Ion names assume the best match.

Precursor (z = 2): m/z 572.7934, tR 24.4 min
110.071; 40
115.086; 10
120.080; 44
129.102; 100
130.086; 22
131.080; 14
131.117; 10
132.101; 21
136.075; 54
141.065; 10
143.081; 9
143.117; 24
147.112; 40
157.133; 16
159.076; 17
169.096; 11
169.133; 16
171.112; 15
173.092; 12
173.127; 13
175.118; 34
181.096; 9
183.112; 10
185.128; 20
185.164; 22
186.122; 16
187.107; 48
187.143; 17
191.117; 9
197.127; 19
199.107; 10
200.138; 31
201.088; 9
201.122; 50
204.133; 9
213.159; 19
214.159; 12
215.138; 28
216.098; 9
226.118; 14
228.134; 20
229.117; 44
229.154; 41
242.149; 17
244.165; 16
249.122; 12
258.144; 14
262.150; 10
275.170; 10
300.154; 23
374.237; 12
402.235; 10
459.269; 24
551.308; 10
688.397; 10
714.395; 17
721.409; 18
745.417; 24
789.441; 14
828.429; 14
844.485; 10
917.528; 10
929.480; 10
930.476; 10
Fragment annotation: 129.10 y1-H2O; 147.11 y1; 130.09 y1-NH3; 714.40 y6; 159.08 b2; 131.08 a2; 828.43 y8; 374.24 y3; 930.48 y9 13C; 141.07 b2-H2O; 929.48 y9; 216.10 b3
Rank 1: GTGTGGPGWNIK
Certainty: 0.85
Formula: C50H77N15O16
Calculated monoisotopic mass: 1143.5673 Da
Bonds covered: 6 of 11
Termini: one end was not made by the enzyme
Stretches of unproven order: G1-T2, P7-W9, N10-I11

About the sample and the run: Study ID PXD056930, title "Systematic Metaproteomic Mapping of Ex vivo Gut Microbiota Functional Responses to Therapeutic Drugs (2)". Sample conditions: organism: human gut metagenome; material: feces (ex vivo cultured gut microbiota). Protein cleavage by trypsin. Instrument and fragmentation method: Orbitrap Exploris 480, HCD.